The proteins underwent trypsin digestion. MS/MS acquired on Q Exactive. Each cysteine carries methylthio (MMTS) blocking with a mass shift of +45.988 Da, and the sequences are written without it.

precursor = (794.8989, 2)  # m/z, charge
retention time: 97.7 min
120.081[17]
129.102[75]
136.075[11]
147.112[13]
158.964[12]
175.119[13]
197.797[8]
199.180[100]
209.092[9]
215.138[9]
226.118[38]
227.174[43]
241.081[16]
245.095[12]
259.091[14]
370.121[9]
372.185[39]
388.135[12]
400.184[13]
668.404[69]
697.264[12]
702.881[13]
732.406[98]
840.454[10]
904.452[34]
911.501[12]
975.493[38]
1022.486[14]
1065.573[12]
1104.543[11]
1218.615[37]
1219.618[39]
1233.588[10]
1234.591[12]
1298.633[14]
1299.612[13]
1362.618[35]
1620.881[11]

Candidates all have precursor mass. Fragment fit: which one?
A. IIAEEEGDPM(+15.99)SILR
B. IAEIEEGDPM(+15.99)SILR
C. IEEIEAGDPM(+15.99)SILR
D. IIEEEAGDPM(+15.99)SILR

Answer: D

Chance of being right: 0.99
Explained peaks: {"y1": 175.12, "y6": 732.41, "y8": 904.45, "y9": 975.49, "y10": 1104.54, "y11": 1233.59, "y12": 1362.62, "b2": 227.17, "y6-CH4SO": 668.40, "y8-CH4SO": 840.45, "a2": 199.18, "int EEE-H2O": 370.12, "int EEE": 388.14, "y11 isotope": 1234.59}